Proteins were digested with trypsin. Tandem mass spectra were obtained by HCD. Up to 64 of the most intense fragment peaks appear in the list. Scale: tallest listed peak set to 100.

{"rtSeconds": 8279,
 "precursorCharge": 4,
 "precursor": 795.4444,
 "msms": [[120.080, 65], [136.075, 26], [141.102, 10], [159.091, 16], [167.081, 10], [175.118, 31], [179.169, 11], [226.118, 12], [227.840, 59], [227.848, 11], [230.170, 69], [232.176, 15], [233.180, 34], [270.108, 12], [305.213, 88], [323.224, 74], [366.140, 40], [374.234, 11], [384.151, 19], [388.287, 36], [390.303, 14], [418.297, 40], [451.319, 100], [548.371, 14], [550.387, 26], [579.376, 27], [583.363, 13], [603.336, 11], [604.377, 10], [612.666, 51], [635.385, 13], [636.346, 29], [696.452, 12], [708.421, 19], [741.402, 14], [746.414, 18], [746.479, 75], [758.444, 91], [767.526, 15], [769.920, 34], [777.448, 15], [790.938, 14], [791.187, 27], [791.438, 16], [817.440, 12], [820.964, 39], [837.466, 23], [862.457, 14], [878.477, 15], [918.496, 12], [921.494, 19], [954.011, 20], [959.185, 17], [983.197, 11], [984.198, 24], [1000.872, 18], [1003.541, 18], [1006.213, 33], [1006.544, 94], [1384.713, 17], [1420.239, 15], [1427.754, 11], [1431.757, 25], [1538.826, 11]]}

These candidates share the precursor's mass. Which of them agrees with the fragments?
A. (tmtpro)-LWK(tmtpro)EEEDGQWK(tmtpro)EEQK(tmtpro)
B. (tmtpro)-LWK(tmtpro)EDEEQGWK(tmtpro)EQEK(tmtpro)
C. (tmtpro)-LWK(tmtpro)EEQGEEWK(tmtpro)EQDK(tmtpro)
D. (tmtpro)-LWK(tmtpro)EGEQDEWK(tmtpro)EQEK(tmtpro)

Answer: A ((tmtpro)-LWK(tmtpro)EEEDGQWK(tmtpro)EEQK(tmtpro)). Matches (b and y ions) = 13 for A, 11 for B, 4 for C and 8 for D.

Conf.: confident, 99%
Ion assignments: y(1) at 451.32; y(2) at 579.38; y(3) at 708.42; y(4) at 837.47; y(5)(2+) at 635.39; y(8)(2+) at 820.96; y(9)(2+) at 878.48; b(1) at 418.30; b(2) at 604.38; b(4)(2+) at 583.36; b(7) at 1538.83; b(7)(2+) at 769.92; b(9)(2+) at 862.46; a(1) at 390.30; prec-H2O(4+) at 790.94; prec-NH3(4+) at 791.19; immonium W at 159.09; cleaved tag at 305.21; prec-NH3(4+)+i at 791.44